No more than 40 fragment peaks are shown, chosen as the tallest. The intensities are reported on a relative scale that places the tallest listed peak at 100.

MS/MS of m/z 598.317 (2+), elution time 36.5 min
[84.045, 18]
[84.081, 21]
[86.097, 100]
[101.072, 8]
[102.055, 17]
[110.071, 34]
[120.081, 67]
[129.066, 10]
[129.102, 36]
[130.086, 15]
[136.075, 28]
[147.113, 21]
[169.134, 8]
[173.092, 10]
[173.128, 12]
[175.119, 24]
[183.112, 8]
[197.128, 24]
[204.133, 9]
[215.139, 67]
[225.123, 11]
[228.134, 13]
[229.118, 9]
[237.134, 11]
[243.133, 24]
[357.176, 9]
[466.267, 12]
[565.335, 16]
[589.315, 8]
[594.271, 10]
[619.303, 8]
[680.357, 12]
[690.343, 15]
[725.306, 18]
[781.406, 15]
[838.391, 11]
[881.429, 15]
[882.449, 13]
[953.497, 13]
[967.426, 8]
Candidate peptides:
- ELATTDVGYVK: 0.99
Backbone bonds with an ion: 7 of 10; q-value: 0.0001; Source protein: leucine--tRNA ligase (PANT1444_LOCUS3875, A0A7S0HDB7); Location: 194-204; Taxon: Phaeocystis antarctica; Neutral mass: 1194.619 Da
Ion assignments:
imm(E-H2O) 84.045
imm(K-NH3) 84.081
imm(L/I) 86.097
a1 102.055
y1-H2O 129.102
y1-NH3 130.086
imm(Y) 136.075
y1 147.113
internal AT 173.092
a2 215.139
b2-H2O 225.123
b2 243.133
y4 466.267
y5 565.335
p-H2O++ 589.315
y6 680.357
y7 781.406
y8 882.449
y9 953.497

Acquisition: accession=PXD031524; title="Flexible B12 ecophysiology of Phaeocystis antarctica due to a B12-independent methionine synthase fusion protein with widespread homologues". Taxon: Phaeocystis antarctica. Tryptic digests of culture proteins; trap and C18 reverse-phase nano-LC (140 min gradient) on a Q Exactive Orbitrap, data-dependent top-10 MS2, label-free. Proteins were digested with trypsin. What were the spectra measured on? Q Exactive.